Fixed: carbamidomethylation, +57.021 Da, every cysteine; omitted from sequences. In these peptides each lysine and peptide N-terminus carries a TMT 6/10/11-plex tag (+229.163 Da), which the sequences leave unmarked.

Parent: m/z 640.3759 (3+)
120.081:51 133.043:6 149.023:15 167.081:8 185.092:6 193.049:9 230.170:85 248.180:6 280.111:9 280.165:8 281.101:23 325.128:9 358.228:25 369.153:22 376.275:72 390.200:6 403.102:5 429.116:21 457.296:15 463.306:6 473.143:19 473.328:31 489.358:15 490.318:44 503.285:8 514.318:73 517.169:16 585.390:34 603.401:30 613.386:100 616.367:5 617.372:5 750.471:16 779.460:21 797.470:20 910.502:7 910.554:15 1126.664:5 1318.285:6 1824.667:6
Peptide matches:
* QVGVPSLVCFLNK [99%]
Modified residues: only the fixed ones; Molecular formula: C82[13C]8H149N19[15N]2O22S; Monoisotopic mass: 1918.1116 Da; Precursor neutral mass: 1918.106 Da
Fragment matches: immonium F (120.081), immonium C(cam) (133.043), int PS-H2O (167.081), int PS (185.092), cleaved tag (230.170), b1 (358.228), y1 (376.275), b2 (457.296), y2 (490.318), b3 (514.318), y3-H2O (585.390), y3 (603.401), b4 (613.386), y4 (750.471), b6-H2O (779.460), b6 (797.470), y5 (910.502), b7 (910.554)

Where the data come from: Digestion was done with trypsin. MS/MS on Q Exactive, fragmentation by HCD.